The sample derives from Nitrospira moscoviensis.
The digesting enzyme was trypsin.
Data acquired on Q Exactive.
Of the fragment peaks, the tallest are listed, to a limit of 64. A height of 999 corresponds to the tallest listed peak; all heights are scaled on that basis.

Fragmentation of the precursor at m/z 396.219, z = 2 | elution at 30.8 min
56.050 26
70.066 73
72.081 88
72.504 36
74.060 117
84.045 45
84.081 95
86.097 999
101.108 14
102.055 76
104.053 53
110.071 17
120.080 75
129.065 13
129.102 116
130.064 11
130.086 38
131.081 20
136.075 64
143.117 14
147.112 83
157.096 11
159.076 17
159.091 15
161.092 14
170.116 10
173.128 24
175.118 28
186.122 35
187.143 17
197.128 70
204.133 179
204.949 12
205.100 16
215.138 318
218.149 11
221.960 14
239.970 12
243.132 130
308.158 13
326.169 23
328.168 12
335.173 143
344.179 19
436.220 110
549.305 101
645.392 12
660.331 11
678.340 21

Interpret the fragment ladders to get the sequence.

Taking the precursor at m/z 396.219 with its charge of 2+, we get a neutral mass of 790.423 Da.

The y ladder begins at 19.018 (water plus a proton) and is read from the C-terminus:
y1 147.112: +128.094 = K
y2 204.133: +57.021 = G
y3 335.173: +131.040 = M
y4 436.220: +101.047 = T
y5 549.305: +113.085 = L/I
y6 678.340: +129.035 = E
What is left from the last y ion to MH+: 113.09 = L/I

LEITMGK matches; calculated mass 790.426 Da. These steps cannot tell L from I.

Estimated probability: 0.99
Identified fragments:
- 147.11: y1
- 204.13: y2
- 335.17: y3
- 436.22: y4
- 549.31: y5
- 678.34: y6
- 243.13: b2
- 129.10: y1-H2O
- 130.09: y1-NH3
- 186.12: y2-H2O
- 660.33: y6-H2O
- 215.14: a2
- 326.17: internal-EIT-H2O
- 344.18: internal-EIT
- 74.06: immonium T
- 84.05: immonium E-H2O
- 84.08: immonium K-NH3
- 86.10: immonium L/I
- 101.11: immonium K
- 102.06: immonium E
- 104.05: immonium M